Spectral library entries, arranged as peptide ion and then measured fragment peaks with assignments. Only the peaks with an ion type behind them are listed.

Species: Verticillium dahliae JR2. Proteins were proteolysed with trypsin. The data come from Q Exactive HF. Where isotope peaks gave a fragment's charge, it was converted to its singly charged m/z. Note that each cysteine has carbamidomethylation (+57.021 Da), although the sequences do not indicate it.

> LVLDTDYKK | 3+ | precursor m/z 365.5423
84.081, 139 = imm(K-NH3) | 86.097, 1000 = imm(L/I) |
129.102, 336 = y1-H2O | 130.086, 129 = y1-NH3 |
136.076, 62 = imm(Y) | 147.113, 207 = y1 |
185.165, 443 = a2 | 201.123, 98 = LD-CO internal |
213.160, 78 = b2 | 217.081, 36 = DT internal |
229.118, 73 = LD internal | 275.207, 50 = y2 |
292.165, 49 = YK internal | 332.107, 45 = DTD internal |
438.271, 82 = y3 | 654.345, 111 = y5 |
769.370, 196 = y6
Reliability: firm

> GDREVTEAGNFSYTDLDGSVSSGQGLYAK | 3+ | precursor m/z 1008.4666
218.150, 128 = y2 | 223.108, 46 = SY-CO internal |
251.103, 47 = SY internal | 381.213, 289 = y3 |
445.194, 86 = TDLD internal | 458.202, 55 = b4 |
494.301, 50 = y4 | 529.272, 42 = a5 |
551.320, 220 = y5 | 557.268, 195 = b5 |
658.313, 125 = b6 | 736.402, 250 = y7 |
787.358, 321 = b7 | 823.433, 316 = y8 |
858.397, 284 = b8 | 910.464, 1000 = y9 |
915.419, 127 = b9 | 1029.460, 405 = b10 |
1096.563, 177 = y11 | 1148.534, 130 = a11 |
1153.585, 574 = y12 | 1158.509, 55 = b11-H2O |
1176.527, 427 = b11 | 1245.547, 258 = b12-H2O |
1250.599, 74 = y13-H2O | 1263.558, 262 = b12 |
1268.611, 549 = y13 | 1381.694, 147 = y14 |
1398.634, 59 = a13 | 1426.621, 223 = b13 |
1496.720, 165 = y15 | 1597.770, 201 = y16 |
1642.697, 222 = b15 | 1755.780, 44 = b16
Reliability: firm